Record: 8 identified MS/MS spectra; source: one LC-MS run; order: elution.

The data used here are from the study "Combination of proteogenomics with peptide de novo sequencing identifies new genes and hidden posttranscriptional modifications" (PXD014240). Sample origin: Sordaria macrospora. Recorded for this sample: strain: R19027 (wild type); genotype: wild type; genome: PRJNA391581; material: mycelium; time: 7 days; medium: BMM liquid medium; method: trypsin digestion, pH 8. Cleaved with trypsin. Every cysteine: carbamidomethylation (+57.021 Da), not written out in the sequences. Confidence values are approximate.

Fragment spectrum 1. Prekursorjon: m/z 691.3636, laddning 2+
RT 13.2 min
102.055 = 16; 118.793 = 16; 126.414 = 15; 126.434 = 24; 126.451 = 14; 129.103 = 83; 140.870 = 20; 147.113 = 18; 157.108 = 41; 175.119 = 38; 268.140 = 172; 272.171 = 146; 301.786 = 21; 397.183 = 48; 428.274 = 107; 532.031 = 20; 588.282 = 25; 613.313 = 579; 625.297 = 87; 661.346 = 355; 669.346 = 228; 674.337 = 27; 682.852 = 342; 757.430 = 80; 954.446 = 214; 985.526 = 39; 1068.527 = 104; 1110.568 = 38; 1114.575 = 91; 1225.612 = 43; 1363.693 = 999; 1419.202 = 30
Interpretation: (pyro)-QREVETVERPR
ID confidence: 99%
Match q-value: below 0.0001 | Source protein: DUF8035 domain-containing protein (SMACR_01312, A0A8S8ZXL7)
What each peak is:
102.055 = 16 E immonium; 118.793 = 16 ?; 126.414 = 15 ?; 126.434 = 24 ?; 126.451 = 14 ?; 129.103 = 83 ?; 140.870 = 20 ?; 147.113 = 18 ?; 157.108 = 41 y1-H2O+; 175.119 = 38 y1+; 268.140 = 172 b2+; 272.171 = 146 y2+; 301.786 = 21 ?; 397.183 = 48 b3+; 428.274 = 107 y3+; 532.031 = 20 ?; 588.282 = 25 ?; 613.313 = 579 ?; 625.297 = 87 b5+; 661.346 = 355 ?; 669.346 = 228 ?; 674.337 = 27 ?; 682.852 = 342 parent-NH3++; 757.430 = 80 y6+; 954.446 = 214 b8+; 985.526 = 39 y8+; 1068.527 = 104 ?; 1110.568 = 38 b9+; 1114.575 = 91 y9+; 1225.612 = 43 ?; 1363.693 = 999 ?; 1419.202 = 30 ?

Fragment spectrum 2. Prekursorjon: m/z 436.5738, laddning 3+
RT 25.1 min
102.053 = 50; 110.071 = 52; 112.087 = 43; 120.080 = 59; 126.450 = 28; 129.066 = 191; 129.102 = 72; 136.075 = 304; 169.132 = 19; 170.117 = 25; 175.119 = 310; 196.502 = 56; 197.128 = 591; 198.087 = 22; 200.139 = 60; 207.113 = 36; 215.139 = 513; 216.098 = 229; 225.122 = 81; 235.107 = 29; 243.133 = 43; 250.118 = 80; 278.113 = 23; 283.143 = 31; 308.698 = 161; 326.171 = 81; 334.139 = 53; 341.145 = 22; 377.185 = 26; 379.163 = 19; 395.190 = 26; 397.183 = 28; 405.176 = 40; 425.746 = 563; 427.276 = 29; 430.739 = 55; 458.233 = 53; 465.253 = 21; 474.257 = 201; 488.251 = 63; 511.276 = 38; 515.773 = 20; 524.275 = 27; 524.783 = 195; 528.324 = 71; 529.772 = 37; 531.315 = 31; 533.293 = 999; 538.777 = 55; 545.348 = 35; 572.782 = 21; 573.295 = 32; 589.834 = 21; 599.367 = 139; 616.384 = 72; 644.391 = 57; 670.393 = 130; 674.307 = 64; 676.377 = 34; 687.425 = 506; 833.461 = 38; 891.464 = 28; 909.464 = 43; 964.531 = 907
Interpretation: EITNYAATIRR
ID confidence: 99%
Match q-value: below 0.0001 | Source protein: Methyltransferase (SMACR_09788, A0A8S8ZBT3)
What each peak is:
102.053 = 50 a1+; 110.071 = 52 ?; 112.087 = 43 R-NH3 immonium; 120.080 = 59 ?; 126.450 = 28 ?; 129.066 = 191 ?; 129.102 = 72 ?; 136.075 = 304 Y immonium; 169.132 = 19 ?; 170.117 = 25 ?; 175.119 = 310 y1+; 196.502 = 56 ?; 197.128 = 591 ?; 198.087 = 22 int. TN-H2O; 200.139 = 60 ?; 207.113 = 36 int. YA-CO; 215.139 = 513 a2+; 216.098 = 229 int. TN; 225.122 = 81 b2-H2O+; 235.107 = 29 int. YA; 243.133 = 43 b2+; 250.118 = 80 int. NY-CO; 278.113 = 23 int. NY; 283.143 = 31 ?; 308.698 = 161 y5++; 326.171 = 81 b3-H2O+; 334.139 = 53 ?; 341.145 = 22 ?; 377.185 = 26 ?; 379.163 = 19 int. TNY; 395.190 = 26 ?; 397.183 = 28 ?; 405.176 = 40 ?; 425.746 = 563 y7++; 427.276 = 29 y3-NH3+; 430.739 = 55 ?; 458.233 = 53 ?; 465.253 = 21 ?; 474.257 = 201 y8-NH3++; 488.251 = 63 ?; 511.276 = 38 ?; 515.773 = 20 ?; 524.275 = 27 ?; 524.783 = 195 y9-NH3++; 528.324 = 71 y4-NH3+; 529.772 = 37 ?; 531.315 = 31 ?; 533.293 = 999 y9++; 538.777 = 55 ?; 545.348 = 35 y4+; 572.782 = 21 ?; 573.295 = 32 ?; 589.834 = 21 y10++; 599.367 = 139 y5-NH3+; 616.384 = 72 y5+; 644.391 = 57 ?; 670.393 = 130 y6-NH3+; 674.307 = 64 b6-H2O+; 676.377 = 34 ?; 687.425 = 506 y6+; 833.461 = 38 y7-NH3+; 891.464 = 28 ?; 909.464 = 43 ?; 964.531 = 907 y8+

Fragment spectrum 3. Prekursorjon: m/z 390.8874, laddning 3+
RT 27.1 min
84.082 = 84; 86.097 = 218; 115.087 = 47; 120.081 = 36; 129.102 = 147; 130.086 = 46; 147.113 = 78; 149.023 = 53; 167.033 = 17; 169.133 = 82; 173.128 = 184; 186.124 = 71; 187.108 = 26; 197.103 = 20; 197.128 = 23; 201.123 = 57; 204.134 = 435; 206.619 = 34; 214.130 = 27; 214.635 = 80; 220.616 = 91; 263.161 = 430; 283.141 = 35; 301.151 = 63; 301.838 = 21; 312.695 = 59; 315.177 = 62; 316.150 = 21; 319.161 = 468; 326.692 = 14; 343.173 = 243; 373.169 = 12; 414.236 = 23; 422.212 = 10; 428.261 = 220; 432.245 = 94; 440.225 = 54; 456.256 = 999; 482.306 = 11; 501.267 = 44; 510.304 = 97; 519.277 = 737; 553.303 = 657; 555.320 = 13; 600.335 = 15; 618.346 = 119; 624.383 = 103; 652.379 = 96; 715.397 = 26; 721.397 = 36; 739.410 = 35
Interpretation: GRELPVSIDGK
ID confidence: 99%
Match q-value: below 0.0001 | Source protein: Uncharacterized protein (SMACR_05136, A0A8S8ZPV3)
What each peak is:
84.082 = 84 K-NH3 immonium; 86.097 = 218 L/I immonium; 115.087 = 47 ?; 120.081 = 36 ?; 129.102 = 147 y1-H2O+; 130.086 = 46 y1-NH3+; 147.113 = 78 y1+; 149.023 = 53 ?; 167.033 = 17 ?; 169.133 = 82 int. PV-CO; 173.128 = 184 int. SI-CO; 186.124 = 71 y2-H2O+; 187.108 = 26 y2-NH3+; 197.103 = 20 b2-NH3+; 197.128 = 23 int. PV; 201.123 = 57 int. SI; 204.134 = 435 y2+; 206.619 = 34 ?; 214.130 = 27 b2+; 214.635 = 80 ?; 220.616 = 91 ?; 263.161 = 430 ?; 283.141 = 35 ?; 301.151 = 63 y3-H2O+; 301.838 = 21 ?; 312.695 = 59 ?; 315.177 = 62 a3+; 316.150 = 21 int. SID; 319.161 = 468 y3+; 326.692 = 14 b6++; 343.173 = 243 b3+; 373.169 = 12 int. SIDG; 414.236 = 23 y4-H2O+; 422.212 = 10 ?; 428.261 = 220 a4+; 432.245 = 94 y4+; 440.225 = 54 ?; 456.256 = 999 b4+; 482.306 = 11 ?; 501.267 = 44 y5-H2O+; 510.304 = 97 ?; 519.277 = 737 y5+; 553.303 = 657 ?; 555.320 = 13 ?; 600.335 = 15 y6-H2O+; 618.346 = 119 y6+; 624.383 = 103 a6+; 652.379 = 96 b6+; 715.397 = 26 y7+; 721.397 = 36 b7-H2O+; 739.410 = 35 b7+

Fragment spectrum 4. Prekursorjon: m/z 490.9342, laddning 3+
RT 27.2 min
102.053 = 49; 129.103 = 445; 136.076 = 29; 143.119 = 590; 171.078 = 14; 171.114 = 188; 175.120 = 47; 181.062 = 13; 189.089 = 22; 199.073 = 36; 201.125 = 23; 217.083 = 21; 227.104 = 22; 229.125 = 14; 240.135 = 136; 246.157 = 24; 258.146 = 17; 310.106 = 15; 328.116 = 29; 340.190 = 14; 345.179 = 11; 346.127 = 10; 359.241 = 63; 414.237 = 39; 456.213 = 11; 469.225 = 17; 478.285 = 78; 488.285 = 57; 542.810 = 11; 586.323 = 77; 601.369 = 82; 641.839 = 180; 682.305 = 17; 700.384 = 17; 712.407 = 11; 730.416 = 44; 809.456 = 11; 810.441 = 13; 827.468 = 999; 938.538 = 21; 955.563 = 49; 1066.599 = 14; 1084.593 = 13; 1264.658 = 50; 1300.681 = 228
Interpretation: AVESEKPELEIAR
ID confidence: 99%
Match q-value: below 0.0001 | Source protein: Transcription factor SWI6 (SMACR_07292, A0A8S8ZLF2)
What each peak is:
102.053 = 49 ?; 129.103 = 445 ?; 136.076 = 29 ?; 143.119 = 590 a2+; 171.078 = 14 ?; 171.114 = 188 b2+; 175.120 = 47 y1+; 181.062 = 13 ?; 189.089 = 22 int. ES-CO; 199.073 = 36 int. ES-H2O; 201.125 = 23 ?; 217.083 = 21 int. ES; 227.104 = 22 int. PE; 229.125 = 14 ?; 240.135 = 136 int. EK-H2O; 246.157 = 24 y2+; 258.146 = 17 int. EK; 310.106 = 15 ?; 328.116 = 29 int. ESE-H2O; 340.190 = 14 int. PEL; 345.179 = 11 int. SEK; 346.127 = 10 int. ESE; 359.241 = 63 y3+; 414.237 = 39 y7++; 456.213 = 11 ?; 469.225 = 17 ?; 478.285 = 78 y8++; 488.285 = 57 y4+; 542.810 = 11 y9++; 586.323 = 77 y10++; 601.369 = 82 y5+; 641.839 = 180 y11-H2O++; 682.305 = 17 ?; 700.384 = 17 y12++; 712.407 = 11 y6-H2O+; 730.416 = 44 y6+; 809.456 = 11 y7-H2O+; 810.441 = 13 y7-NH3+; 827.468 = 999 y7+; 938.538 = 21 y8-NH3+; 955.563 = 49 y8+; 1066.599 = 14 y9-H2O+; 1084.593 = 13 ?; 1264.658 = 50 ?; 1300.681 = 228 y11+

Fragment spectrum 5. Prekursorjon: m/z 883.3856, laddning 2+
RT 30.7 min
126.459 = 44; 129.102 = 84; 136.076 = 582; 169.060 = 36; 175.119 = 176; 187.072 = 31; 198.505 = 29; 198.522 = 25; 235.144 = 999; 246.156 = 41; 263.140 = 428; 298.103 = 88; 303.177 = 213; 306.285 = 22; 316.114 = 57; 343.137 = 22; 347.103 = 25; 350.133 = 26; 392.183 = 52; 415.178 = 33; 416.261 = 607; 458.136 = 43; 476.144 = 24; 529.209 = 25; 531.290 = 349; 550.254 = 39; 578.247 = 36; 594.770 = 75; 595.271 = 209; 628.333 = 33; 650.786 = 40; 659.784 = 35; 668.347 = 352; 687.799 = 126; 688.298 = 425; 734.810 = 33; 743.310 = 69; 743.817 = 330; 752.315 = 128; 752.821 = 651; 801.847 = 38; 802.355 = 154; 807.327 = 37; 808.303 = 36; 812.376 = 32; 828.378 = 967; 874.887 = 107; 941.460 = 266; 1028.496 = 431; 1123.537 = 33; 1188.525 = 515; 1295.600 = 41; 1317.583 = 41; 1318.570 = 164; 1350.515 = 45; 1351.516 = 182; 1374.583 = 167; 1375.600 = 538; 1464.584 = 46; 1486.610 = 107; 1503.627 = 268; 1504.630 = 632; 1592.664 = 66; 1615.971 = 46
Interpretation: YVEGECSICHDLGAR
ID confidence: 99%
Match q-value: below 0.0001 | Source protein: methionine--tRNA ligase (SMACR_05195, A0A8S8ZUZ7)
What each peak is:
126.459 = 44 ?; 129.102 = 84 ?; 136.076 = 582 Y immonium; 169.060 = 36 int. EG-H2O; 175.119 = 176 y1+; 187.072 = 31 int. EG; 198.505 = 29 ?; 198.522 = 25 ?; 235.144 = 999 a2+; 246.156 = 41 y2+; 263.140 = 428 b2+; 298.103 = 88 int. EGE-H2O; 303.177 = 213 y3+; 306.285 = 22 ?; 316.114 = 57 int. EGE; 343.137 = 22 ?; 347.103 = 25 int. GEC; 350.133 = 26 ?; 392.183 = 52 b3+; 415.178 = 33 ?; 416.261 = 607 y4+; 458.136 = 43 ?; 476.144 = 24 int. EGEC; 529.209 = 25 ?; 531.290 = 349 y5+; 550.254 = 39 a5+; 578.247 = 36 b5+; 594.770 = 75 y10++; 595.271 = 209 ?; 628.333 = 33 ?; 650.786 = 40 ?; 659.784 = 35 ?; 668.347 = 352 y6+; 687.799 = 126 y12++; 688.298 = 425 ?; 734.810 = 33 ?; 743.310 = 69 y13-H2O++; 743.817 = 330 y13-NH3++; 752.315 = 128 y13++; 752.821 = 651 ?; 801.847 = 38 y14++; 802.355 = 154 ?; 807.327 = 37 ?; 808.303 = 36 ?; 812.376 = 32 ?; 828.378 = 967 y7+; 874.887 = 107 ?; 941.460 = 266 y8+; 1028.496 = 431 y9+; 1123.537 = 33 ?; 1188.525 = 515 y10+; 1295.600 = 41 ?; 1317.583 = 41 y11+; 1318.570 = 164 ?; 1350.515 = 45 b11+; 1351.516 = 182 ?; 1374.583 = 167 y12+; 1375.600 = 538 ?; 1464.584 = 46 ?; 1486.610 = 107 y13-NH3+; 1503.627 = 268 y13+; 1504.630 = 632 ?; 1592.664 = 66 ?; 1615.971 = 46 ?

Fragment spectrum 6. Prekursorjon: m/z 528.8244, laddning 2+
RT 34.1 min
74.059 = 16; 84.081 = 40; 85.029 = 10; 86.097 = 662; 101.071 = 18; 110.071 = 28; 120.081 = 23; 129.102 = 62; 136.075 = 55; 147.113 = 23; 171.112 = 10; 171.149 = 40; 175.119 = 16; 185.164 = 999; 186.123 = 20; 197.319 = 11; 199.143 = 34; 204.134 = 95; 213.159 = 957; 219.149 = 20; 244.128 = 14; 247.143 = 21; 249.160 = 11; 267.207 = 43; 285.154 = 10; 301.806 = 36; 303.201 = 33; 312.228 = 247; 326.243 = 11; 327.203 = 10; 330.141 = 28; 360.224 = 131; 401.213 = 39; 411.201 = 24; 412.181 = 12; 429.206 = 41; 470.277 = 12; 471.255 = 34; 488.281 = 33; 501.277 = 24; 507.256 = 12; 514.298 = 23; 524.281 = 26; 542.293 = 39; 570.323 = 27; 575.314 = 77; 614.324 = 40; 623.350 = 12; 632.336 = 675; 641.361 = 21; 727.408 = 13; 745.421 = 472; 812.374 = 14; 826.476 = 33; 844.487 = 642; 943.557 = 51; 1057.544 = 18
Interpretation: IVVLGSQGVGK
ID confidence: 99%
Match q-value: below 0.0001 | Source protein: Ras-like GTP-binding protein (SMACR_00945, A0A8S8ZUN2)
What each peak is:
74.059 = 16 ?; 84.081 = 40 K-NH3 immonium; 85.029 = 10 ?; 86.097 = 662 L/I immonium; 101.071 = 18 Q immonium; 110.071 = 28 ?; 120.081 = 23 ?; 129.102 = 62 y1-H2O+; 136.075 = 55 ?; 147.113 = 23 y1+; 171.112 = 10 int. LG; 171.149 = 40 int. VV-CO; 175.119 = 16 ?; 185.164 = 999 a2+; 186.123 = 20 y2-H2O+; 197.319 = 11 ?; 199.143 = 34 int. VV; 204.134 = 95 y2+; 213.159 = 957 b2+; 219.149 = 20 ?; 244.128 = 14 ?; 247.143 = 21 ?; 249.160 = 11 ?; 267.207 = 43 ?; 285.154 = 10 int. QGV; 301.806 = 36 ?; 303.201 = 33 y3+; 312.228 = 247 b3+; 326.243 = 11 ?; 327.203 = 10 ?; 330.141 = 28 int. GSQG; 360.224 = 131 y4+; 401.213 = 39 ?; 411.201 = 24 ?; 412.181 = 12 ?; 429.206 = 41 ?; 470.277 = 12 ?; 471.255 = 34 y5-NH3+; 488.281 = 33 y5+; 501.277 = 24 ?; 507.256 = 12 ?; 514.298 = 23 ?; 524.281 = 26 ?; 542.293 = 39 ?; 570.323 = 27 ?; 575.314 = 77 y6+; 614.324 = 40 y7-H2O+; 623.350 = 12 ?; 632.336 = 675 y7+; 641.361 = 21 ?; 727.408 = 13 y8-H2O+; 745.421 = 472 y8+; 812.374 = 14 ?; 826.476 = 33 y9-H2O+; 844.487 = 642 y9+; 943.557 = 51 y10+; 1057.544 = 18 ?

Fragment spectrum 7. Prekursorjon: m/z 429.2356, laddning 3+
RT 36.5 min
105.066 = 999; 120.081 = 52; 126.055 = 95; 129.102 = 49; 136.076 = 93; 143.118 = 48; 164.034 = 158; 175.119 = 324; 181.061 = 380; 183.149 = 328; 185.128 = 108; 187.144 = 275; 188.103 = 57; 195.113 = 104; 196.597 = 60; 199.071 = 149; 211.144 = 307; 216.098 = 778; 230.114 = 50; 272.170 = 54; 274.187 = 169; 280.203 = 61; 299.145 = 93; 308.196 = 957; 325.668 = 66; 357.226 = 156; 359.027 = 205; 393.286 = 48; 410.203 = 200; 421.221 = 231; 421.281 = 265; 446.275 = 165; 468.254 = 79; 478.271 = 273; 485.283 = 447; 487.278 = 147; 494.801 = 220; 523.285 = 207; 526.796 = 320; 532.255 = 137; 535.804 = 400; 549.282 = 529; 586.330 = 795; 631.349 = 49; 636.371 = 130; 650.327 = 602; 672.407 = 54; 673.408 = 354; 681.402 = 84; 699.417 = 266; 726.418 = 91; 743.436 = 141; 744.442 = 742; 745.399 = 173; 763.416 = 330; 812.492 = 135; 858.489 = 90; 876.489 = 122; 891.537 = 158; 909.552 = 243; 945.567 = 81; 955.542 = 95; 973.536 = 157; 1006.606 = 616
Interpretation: SQPPLLTQM(ox)VR
ID confidence: 99%
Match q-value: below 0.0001 | Source protein: Trehalase (SMACR_00220, A0A8S9A3Y8)
What each peak is:
105.066 = 999 ?; 120.081 = 52 ?; 126.055 = 95 ?; 129.102 = 49 ?; 136.076 = 93 ?; 143.118 = 48 ?; 164.034 = 158 ?; 175.119 = 324 y1+; 181.061 = 380 ?; 183.149 = 328 ?; 185.128 = 108 ?; 187.144 = 275 ?; 188.103 = 57 a2+; 195.113 = 104 ?; 196.597 = 60 ?; 199.071 = 149 b2-NH3+; 211.144 = 307 ?; 216.098 = 778 b2+; 230.114 = 50 ?; 272.170 = 54 ?; 274.187 = 169 y2+; 280.203 = 61 ?; 299.145 = 93 ?; 308.196 = 957 int. PPL; 325.668 = 66 y5++; 357.226 = 156 y3-CH4SO+; 359.027 = 205 ?; 393.286 = 48 ?; 410.203 = 200 b4+; 421.221 = 231 y3+; 421.281 = 265 int. PPLL; 446.275 = 165 ?; 468.254 = 79 ?; 478.271 = 273 y8-H2O++; 485.283 = 447 y4-CH4SO+; 487.278 = 147 y8++; 494.801 = 220 ?; 523.285 = 207 b5+; 526.796 = 320 y9-H2O++; 532.255 = 137 y4-NH3+; 535.804 = 400 y9++; 549.282 = 529 y4+; 586.330 = 795 y5-CH4SO+; 631.349 = 49 ?; 636.371 = 130 b6+; 650.327 = 602 y5+; 672.407 = 54 ?; 673.408 = 354 ?; 681.402 = 84 ?; 699.417 = 266 y6-CH4SO+; 726.418 = 91 ?; 743.436 = 141 ?; 744.442 = 742 ?; 745.399 = 173 y6-H2O+; 763.416 = 330 y6+; 812.492 = 135 y7-CH4SO+; 858.489 = 90 y7-H2O+; 876.489 = 122 y7+; 891.537 = 158 ?; 909.552 = 243 y8-CH4SO+; 945.567 = 81 ?; 955.542 = 95 y8-H2O+; 973.536 = 157 y8+; 1006.606 = 616 y9-CH4SO+

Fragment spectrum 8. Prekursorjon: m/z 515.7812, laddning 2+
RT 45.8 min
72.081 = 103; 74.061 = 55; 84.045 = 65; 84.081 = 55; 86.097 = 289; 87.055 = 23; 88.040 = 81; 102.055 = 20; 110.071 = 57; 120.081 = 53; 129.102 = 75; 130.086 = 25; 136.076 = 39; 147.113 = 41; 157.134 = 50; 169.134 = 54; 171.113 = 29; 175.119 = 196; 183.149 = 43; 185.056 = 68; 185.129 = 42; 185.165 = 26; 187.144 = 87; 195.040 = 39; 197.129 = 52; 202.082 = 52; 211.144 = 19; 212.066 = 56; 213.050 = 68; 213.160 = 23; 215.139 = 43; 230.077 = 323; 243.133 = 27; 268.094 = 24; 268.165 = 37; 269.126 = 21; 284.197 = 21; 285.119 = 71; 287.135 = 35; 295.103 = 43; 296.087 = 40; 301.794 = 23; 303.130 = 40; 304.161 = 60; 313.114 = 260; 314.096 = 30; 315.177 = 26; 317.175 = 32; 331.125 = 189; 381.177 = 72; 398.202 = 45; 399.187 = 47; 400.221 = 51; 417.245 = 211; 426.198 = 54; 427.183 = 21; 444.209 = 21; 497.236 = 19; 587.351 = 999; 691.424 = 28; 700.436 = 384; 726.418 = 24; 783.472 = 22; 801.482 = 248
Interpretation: DNTLAVLER
ID confidence: 99%
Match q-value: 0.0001 | Source protein: ANP1 protein (SMACR_03808, A0A8S9A0N7)
What each peak is:
72.081 = 103 V immonium; 74.061 = 55 T immonium; 84.045 = 65 E-H2O immonium; 84.081 = 55 ?; 86.097 = 289 L/I immonium; 87.055 = 23 N immonium; 88.040 = 81 a1+; 102.055 = 20 E immonium; 110.071 = 57 ?; 120.081 = 53 ?; 129.102 = 75 ?; 130.086 = 25 ?; 136.076 = 39 ?; 147.113 = 41 ?; 157.134 = 50 int. LA-CO; 169.134 = 54 ?; 171.113 = 29 int. AV; 175.119 = 196 y1+; 183.149 = 43 ?; 185.056 = 68 ?; 185.129 = 42 int. LA; 185.165 = 26 int. VL-CO; 187.144 = 87 int. TL-CO; 195.040 = 39 ?; 197.129 = 52 int. TL-H2O; 202.082 = 52 a2+; 211.144 = 19 ?; 212.066 = 56 b2-H2O+; 213.050 = 68 b2-NH3+; 213.160 = 23 int. VL; 215.139 = 43 int. TL; 230.077 = 323 b2+; 243.133 = 27 int. LE; 268.094 = 24 ?; 268.165 = 37 ?; 269.126 = 21 ?; 284.197 = 21 int. LAV; 285.119 = 71 ?; 287.135 = 35 y2-NH3+; 295.103 = 43 ?; 296.087 = 40 ?; 301.794 = 23 ?; 303.130 = 40 a3+; 304.161 = 60 y2+; 313.114 = 260 b3-H2O+; 314.096 = 30 b3-NH3+; 315.177 = 26 ?; 317.175 = 32 ?; 331.125 = 189 b3+; 381.177 = 72 ?; 398.202 = 45 ?; 399.187 = 47 ?; 400.221 = 51 y3-NH3+; 417.245 = 211 y3+; 426.198 = 54 b4-H2O+; 427.183 = 21 b4-NH3+; 444.209 = 21 b4+; 497.236 = 19 b5-H2O+; 587.351 = 999 y5+; 691.424 = 28 ?; 700.436 = 384 y6+; 726.418 = 24 ?; 783.472 = 22 y7-H2O+; 801.482 = 248 y7+